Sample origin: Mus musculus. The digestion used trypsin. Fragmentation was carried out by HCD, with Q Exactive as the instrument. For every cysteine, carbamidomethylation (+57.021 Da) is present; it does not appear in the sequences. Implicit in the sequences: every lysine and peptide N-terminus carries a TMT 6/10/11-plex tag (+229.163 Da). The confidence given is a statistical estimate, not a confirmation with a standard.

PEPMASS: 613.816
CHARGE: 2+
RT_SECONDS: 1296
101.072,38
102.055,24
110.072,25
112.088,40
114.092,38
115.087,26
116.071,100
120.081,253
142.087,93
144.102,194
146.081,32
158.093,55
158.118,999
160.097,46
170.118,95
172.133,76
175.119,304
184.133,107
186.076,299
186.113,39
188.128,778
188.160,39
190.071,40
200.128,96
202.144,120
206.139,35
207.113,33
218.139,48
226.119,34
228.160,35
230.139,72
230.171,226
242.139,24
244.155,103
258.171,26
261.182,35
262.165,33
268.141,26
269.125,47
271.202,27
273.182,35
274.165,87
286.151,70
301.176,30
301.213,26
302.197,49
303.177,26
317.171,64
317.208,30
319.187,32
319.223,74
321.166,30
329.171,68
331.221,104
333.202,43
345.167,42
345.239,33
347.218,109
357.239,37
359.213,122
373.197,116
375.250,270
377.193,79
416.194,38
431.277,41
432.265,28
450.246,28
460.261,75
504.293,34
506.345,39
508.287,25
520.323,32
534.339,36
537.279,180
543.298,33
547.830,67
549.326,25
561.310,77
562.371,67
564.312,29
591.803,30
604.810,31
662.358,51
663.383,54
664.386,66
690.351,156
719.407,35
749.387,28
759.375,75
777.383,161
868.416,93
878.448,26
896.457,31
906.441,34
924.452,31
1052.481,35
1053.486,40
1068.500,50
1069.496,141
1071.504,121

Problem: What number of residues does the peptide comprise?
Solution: Number of residues: 8.

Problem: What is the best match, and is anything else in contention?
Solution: ETTESFQR, confident, 99%

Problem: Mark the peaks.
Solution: 101.072 (imm. Q); 102.055 (imm. E); 112.088 (imm. R-NH3); 120.081 (imm. F); 158.093 (y_1-NH3+); 175.119 (y_1+); 230.171 (intact tag); 286.151 (y_2-NH3+); 303.177 (y_2+); 331.221 (a_1+); 359.213 (b_1+); 432.265 (a_2+); 450.246 (y_3+); 460.261 (b_2+); 537.279 (y_4+); 543.298 (b_3-H2O+); 561.310 (b_3+); 604.810 (precursor-H2O++); 662.358 (a_4+); 690.351 (b_4+); 749.387 (a_5+); 759.375 (b_5-H2O+); 777.383 (b_5+); 868.416 (y_7+); 896.457 (a_6+); 906.441 (b_6-H2O+); 924.452 (b_6+)